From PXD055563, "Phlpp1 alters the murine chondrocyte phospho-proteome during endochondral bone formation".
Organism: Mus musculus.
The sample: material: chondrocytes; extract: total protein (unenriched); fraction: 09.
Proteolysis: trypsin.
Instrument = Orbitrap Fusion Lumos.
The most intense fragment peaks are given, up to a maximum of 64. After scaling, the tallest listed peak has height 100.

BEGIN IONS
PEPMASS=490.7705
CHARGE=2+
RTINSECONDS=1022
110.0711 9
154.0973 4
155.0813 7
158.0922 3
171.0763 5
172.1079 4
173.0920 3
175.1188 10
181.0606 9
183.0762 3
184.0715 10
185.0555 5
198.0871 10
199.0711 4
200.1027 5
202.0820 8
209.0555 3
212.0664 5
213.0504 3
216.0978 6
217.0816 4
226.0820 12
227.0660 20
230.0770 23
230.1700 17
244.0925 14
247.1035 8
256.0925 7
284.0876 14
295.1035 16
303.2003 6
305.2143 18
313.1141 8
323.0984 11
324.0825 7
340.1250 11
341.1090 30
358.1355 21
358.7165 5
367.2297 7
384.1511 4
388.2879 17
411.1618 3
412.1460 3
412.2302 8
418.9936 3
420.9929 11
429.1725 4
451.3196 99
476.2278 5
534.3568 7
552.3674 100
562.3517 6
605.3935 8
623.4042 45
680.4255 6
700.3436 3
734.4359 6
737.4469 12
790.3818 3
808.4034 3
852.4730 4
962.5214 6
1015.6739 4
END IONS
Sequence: QDGGATK[TMTpro], probability 99%
Mods: a TMTpro tag on K7; Calculated mass: 979.5259 Da; Precursor mass error: +0.5 ppm; Bonds covered: 6 of 6; Source protein: Ribosome quality control complex subunit TCF25 (Tcf25, Q8R3L2); Observed mass: 979.526 Da; Order not fixed by the main ion series: none
Ion assignments: 451.3196 [y1] | 552.3674 [y2] | 623.4042 [y3] | 680.4255 [y4] | 737.4469 [y5] | 852.4730 [y6] | 244.0925 [b2] | 358.1355 [b4] | 429.1725 [b5] | 534.3568 [y2-H2O] | 605.3935 [y3-H2O] | 226.0820 [b2-H2O] | 227.0660 [b2-NH3] | 284.0876 [b3-NH3] | 340.1250 [b4-H2O] | 341.1090 [b4-NH3] | 411.1618 [b5-H2O] | 412.1460 [b5-NH3] | 216.0978 [a2] | 155.0813 [int AT-H2O] | 173.0920 [int AT] | 230.0770 [int DGG] | 305.2143 [intact tag]